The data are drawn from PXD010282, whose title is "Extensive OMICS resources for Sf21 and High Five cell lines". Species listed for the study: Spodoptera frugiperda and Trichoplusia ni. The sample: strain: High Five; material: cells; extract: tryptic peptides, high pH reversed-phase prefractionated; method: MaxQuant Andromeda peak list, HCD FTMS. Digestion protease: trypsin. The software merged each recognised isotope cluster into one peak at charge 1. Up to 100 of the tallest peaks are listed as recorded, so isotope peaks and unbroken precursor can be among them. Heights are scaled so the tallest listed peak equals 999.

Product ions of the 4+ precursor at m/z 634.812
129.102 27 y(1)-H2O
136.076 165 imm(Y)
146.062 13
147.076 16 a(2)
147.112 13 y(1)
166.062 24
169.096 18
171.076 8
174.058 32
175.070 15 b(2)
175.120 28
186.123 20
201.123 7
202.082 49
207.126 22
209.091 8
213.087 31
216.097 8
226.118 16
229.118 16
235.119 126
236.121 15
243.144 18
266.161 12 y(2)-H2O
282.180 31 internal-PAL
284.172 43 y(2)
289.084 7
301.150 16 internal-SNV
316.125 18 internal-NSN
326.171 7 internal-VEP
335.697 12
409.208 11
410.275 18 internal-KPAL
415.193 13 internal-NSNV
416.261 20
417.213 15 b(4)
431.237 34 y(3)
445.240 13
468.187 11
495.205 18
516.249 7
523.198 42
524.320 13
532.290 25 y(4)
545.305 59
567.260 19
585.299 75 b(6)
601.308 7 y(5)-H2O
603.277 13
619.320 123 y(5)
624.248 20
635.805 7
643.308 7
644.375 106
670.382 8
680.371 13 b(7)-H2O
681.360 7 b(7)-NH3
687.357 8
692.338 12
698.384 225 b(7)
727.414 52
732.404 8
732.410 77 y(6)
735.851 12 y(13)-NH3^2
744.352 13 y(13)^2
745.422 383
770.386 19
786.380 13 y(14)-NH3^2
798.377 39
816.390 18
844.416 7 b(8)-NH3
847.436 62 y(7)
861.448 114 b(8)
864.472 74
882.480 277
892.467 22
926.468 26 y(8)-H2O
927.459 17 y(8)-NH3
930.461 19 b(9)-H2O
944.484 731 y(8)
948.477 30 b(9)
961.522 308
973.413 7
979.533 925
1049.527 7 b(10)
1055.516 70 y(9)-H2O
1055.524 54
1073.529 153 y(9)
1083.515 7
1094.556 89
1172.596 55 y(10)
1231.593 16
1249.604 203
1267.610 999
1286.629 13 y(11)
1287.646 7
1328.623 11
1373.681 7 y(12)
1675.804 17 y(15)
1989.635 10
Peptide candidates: {"SSNKPALYSTNSNVEPDISTFHK": "99%"}
Modified residues: none; Molecular formula: C110H170N30O39; Monoisotopic mass: 2535.2241 Da; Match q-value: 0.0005; Protein: Polymerase delta-interacting protein 3-like (LOC113506096, A0A7E5WV90); Location: 340-362; Observed mass: 2535.219 Da